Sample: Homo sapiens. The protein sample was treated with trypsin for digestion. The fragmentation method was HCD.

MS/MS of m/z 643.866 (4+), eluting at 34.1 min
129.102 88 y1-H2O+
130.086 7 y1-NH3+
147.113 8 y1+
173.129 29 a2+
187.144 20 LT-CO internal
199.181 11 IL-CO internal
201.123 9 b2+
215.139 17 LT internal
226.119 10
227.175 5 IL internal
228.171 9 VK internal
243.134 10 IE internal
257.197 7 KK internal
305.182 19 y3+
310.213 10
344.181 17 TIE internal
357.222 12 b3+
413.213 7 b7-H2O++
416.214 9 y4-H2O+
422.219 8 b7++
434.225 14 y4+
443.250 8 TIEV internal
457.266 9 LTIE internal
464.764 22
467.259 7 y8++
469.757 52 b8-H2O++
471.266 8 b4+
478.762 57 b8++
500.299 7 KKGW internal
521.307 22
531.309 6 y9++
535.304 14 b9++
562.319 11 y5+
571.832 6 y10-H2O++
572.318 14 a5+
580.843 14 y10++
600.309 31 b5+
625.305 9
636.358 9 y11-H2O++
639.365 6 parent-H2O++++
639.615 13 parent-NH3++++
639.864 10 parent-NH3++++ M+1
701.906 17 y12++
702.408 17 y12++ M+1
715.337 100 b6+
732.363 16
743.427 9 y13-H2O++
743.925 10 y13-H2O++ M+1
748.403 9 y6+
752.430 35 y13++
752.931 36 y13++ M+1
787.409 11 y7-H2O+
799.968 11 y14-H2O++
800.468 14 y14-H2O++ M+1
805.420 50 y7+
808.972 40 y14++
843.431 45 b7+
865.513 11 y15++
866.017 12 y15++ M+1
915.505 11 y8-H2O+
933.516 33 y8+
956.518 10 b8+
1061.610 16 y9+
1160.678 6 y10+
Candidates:
1) SIRNEDKILTIEVKKGWKEGTK (0.99)
Theoretical neutral mass: 2571.4384 Da
Cleavages seen: 18 of 21
From protein: DnaJ homolog subfamily B member 1 (DNAJB1, P25685)
Organism: Homo sapiens